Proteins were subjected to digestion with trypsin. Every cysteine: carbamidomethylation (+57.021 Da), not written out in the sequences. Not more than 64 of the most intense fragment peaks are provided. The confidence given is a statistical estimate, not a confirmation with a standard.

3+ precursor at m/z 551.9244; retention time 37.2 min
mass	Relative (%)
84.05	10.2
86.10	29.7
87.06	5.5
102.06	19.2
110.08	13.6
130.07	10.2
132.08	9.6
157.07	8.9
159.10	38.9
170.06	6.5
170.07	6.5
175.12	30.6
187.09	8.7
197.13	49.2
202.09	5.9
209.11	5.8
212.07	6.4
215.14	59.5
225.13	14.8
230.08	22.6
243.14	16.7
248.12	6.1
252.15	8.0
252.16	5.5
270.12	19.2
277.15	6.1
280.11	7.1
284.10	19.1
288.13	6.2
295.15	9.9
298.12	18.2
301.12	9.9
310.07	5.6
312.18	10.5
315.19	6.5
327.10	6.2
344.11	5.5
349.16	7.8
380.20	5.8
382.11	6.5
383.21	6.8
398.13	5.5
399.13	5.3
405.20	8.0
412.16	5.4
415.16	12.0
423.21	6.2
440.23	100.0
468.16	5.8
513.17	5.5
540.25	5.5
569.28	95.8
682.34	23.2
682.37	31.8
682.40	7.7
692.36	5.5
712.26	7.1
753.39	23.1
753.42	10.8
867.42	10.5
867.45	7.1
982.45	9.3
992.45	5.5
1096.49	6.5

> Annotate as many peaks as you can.
175.12 y(1) +R | 312.18 y(2) +H | 383.21 y(3) +A | 440.23 y(4) +G | 569.28 y(5) +E | 682.37 y(6) +L | 753.39 y(7) +A | 867.45 y(8) +N | 982.45 y(9) +D | 1096.49 y(10) +N | 243.14 b(2) +EL | 295.15 y(2)-NH3 | 423.21 y(4)-NH3 | 225.13 b(2)-H2O | 540.25 b(4)-H2O | 215.14 a(2) | 344.11 internal-NDN | 415.16 internal-NDNA

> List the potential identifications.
{"ELEWNDNALEGAHR": 0.99}

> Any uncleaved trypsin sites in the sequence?
No.

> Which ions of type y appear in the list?
y1, y2, y3, y4, y5, y6, y7, y8, y9 and y10.